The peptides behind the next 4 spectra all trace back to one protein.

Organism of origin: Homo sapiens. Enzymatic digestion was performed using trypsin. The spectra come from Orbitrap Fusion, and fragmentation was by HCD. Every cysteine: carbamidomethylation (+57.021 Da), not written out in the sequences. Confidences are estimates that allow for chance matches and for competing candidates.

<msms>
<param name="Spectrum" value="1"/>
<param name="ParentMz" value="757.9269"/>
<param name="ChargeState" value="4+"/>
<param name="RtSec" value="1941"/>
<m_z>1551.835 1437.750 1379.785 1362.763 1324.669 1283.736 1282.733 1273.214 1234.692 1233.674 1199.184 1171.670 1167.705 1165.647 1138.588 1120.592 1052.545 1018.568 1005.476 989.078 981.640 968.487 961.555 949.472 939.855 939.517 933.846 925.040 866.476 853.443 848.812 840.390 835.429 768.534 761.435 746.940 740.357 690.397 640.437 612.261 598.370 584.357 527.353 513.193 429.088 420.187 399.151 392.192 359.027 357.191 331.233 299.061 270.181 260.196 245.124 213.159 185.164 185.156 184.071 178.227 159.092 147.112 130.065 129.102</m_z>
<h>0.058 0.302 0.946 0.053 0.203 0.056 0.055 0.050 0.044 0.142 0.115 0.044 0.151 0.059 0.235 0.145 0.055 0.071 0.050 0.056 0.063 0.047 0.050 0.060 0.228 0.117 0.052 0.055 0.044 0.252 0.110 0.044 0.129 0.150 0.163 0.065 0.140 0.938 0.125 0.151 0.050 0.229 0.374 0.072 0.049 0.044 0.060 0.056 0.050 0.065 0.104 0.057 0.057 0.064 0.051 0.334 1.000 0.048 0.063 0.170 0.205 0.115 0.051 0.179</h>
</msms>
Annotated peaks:
147.112  y1
260.196  y2
331.233  y3
527.353  y5
640.437  y6
768.534  y7
981.640  y9
1167.705  y11
584.357  y11 2+
1282.733  y12
1379.785  y13
690.397  y13 2+
746.940  y14 2+
989.078  y18 2+
1199.184  y22 2+
848.812  y23 3+
939.517  y27 3+
213.159  b2
270.181  b3
1052.545  b11
129.102  y1-H2O
1362.763  y13-NH3
185.164  a2
357.191  internal-GIW
399.151  internal-PDGE
513.193  internal-PDGEN
612.261  internal-PDGENV
159.092  imm W
939.855  y27 3+ M+1
1283.736  y12 M+1
Shortlist:
#1 VLGSGAFGTVYKGIWIPDGENVKIPVAIK	99%

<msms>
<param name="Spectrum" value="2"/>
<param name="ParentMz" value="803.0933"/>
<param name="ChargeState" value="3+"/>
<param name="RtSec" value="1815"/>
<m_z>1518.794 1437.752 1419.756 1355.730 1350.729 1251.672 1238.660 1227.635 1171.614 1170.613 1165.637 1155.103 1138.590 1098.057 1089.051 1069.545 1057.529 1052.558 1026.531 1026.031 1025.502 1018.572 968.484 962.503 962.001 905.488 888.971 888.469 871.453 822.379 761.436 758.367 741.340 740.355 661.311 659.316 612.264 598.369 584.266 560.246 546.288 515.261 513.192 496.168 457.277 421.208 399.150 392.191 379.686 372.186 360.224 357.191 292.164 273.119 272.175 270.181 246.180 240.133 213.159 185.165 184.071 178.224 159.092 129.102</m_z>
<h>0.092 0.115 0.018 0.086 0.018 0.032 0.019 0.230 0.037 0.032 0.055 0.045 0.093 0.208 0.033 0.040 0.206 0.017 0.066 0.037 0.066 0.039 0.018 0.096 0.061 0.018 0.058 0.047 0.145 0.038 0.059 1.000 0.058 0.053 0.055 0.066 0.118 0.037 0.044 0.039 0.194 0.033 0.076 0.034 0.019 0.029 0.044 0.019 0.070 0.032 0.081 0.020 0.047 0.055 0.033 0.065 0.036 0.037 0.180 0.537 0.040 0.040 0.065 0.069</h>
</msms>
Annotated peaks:
246.180  y2
360.224  y3
546.288  y5
661.311  y6
758.367  y7
379.686  y7 2+
871.453  y8
1057.529  y9
1170.613  y10
1227.635  y11
1355.730  y12
1518.794  y13
888.469  y16 2+
962.001  y17 2+
1026.031  y19 2+
1069.545  y20 2+
1098.057  y21 2+
213.159  b2
270.181  b3
1350.729  b14
129.102  y1-H2O
740.355  y7-H2O
741.340  y7-NH3
1089.051  y21-H2O 2+
185.165  a2
273.119  internal-GSGA
292.164  internal-YK
357.191  internal-GIW
399.150  internal-PDGE
421.208  internal-GTVY
513.192  internal-PDGEN
612.264  internal-PDGENV
159.092  imm W
888.971  y16 2+ M+1
962.503  y17 2+ M+1
1026.531  y19 2+ M+1
1171.614  y10 M+1
Shortlist:
#1 VLGSGAFGTVYKGIWIPDGENVK	99%

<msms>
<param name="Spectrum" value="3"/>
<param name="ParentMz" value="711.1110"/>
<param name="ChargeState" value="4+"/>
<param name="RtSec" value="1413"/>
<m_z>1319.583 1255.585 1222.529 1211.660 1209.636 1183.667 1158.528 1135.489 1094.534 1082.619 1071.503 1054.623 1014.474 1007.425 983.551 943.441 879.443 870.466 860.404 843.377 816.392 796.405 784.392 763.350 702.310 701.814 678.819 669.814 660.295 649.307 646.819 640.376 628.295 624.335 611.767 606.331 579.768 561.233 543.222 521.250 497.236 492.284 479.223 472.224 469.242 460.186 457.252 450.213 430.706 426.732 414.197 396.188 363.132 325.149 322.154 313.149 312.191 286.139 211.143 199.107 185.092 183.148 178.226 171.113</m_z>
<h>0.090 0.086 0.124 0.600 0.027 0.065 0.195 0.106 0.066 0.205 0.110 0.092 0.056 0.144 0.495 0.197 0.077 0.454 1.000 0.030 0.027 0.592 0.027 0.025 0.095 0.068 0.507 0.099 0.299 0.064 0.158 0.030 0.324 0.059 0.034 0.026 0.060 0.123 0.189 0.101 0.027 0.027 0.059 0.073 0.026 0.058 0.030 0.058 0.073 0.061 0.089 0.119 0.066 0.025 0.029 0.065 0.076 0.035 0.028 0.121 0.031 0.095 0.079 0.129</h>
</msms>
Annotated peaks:
322.154  y2
450.213  y3
521.250  y4
649.307  y5
763.350  y6
860.404  y7
430.706  y7 2+
1135.489  y10
1222.529  y11
611.767  y11 2+
1319.583  y12
660.295  y12 2+
640.376  b5
870.466  b7
983.551  b8
492.284  b8 2+
1082.619  b9
1211.660  b10
606.331  b10 2+
457.252  y4-CH4SO
796.405  y7-CH4SO
843.377  y7-NH3
943.441  y8-CH4SO
1014.474  y9-CH4SO
1071.503  y10-CH4SO
1158.528  y11-CH4SO
579.768  y11-CH4SO 2+
1255.585  y12-CH4SO
628.295  y12-CH4SO 2+
701.814  y13-H2O 2+
702.310  y13-NH3 2+
426.732  b7-H2O 2+
1054.623  a9
1183.667  a10
171.113  internal-TP-CO
183.148  internal-PL-CO
185.092  internal-PS
199.107  internal-TP
211.143  internal-PL
286.139  internal-TPS
312.191  internal-PLT
313.149  internal-PSGA
363.132  internal-SGAM(+15.99)
460.186  internal-PSGAM(+15.99)
Shortlist:
#1 RLLQETELVEPLTPSGAM(+15.99)PNQAQM(+15.99)R	99%

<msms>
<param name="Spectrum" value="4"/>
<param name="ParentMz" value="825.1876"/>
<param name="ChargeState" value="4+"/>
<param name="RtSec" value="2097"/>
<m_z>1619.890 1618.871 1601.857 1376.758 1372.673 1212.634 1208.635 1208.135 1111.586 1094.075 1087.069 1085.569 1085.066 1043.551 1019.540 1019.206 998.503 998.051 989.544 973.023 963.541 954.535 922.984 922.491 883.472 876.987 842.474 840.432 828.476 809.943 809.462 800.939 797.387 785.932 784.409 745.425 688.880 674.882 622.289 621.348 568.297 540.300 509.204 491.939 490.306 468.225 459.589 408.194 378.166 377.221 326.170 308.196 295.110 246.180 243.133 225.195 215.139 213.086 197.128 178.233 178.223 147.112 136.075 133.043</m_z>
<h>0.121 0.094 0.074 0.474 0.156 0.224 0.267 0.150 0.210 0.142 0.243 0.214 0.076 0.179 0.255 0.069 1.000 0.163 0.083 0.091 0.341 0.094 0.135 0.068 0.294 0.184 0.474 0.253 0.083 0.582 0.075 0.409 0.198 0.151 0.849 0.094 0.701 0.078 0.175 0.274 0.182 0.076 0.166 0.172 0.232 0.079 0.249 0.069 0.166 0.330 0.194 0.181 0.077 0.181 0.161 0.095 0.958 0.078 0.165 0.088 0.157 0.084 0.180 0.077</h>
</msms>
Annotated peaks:
147.112  y1
246.180  y2
377.221  y3
490.306  y4
621.348  y5
784.409  y6
883.472  y7
998.503  y8
1111.586  y9
1212.634  y10
1372.673  y11
840.432  y14 2+
1019.206  y26 3+
243.133  b2
568.297  b5
1618.871  b14
809.943  b14 2+
540.300  b14 3+
963.541  b17 2+
1043.551  b18 2+
1094.075  b19 2+
1208.135  b21 2+
688.880  b12-NH3 2+
1601.857  b14-NH3
800.939  b14-H2O 2+
954.535  b17-H2O 2+
1085.066  b19-H2O 2+
1085.569  b19-NH3 2+
215.139  a2
213.086  internal-PD
295.110  internal-YM
308.196  internal-PPI
326.170  internal-IPD
378.166  internal-DVY
408.194  internal-YMI
468.225  internal-PPIC
509.204  internal-DVYM
133.043  imm C(cam)
136.075  imm Y
1208.635  b21 2+ M+1
Shortlist:
#1 EIPDLLEKGERLPQPPICTIDVYMIMVK	98%

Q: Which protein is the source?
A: Receptor tyrosine-protein kinase erbB-2 (ERBB2, P04626).

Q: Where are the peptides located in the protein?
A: RLLQETELVEPLTPSGAMPNQAQMR (689-713), VLGSGAFGTVYKGIWIPDGENVK (725-747), VLGSGAFGTVYKGIWIPDGENVKIPVAIK (725-753), EIPDLLEKGERLPQPPICTIDVYMIMVK (930-957).

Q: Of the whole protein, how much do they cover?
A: Sequence coverage: 82/1255 residues, 7%.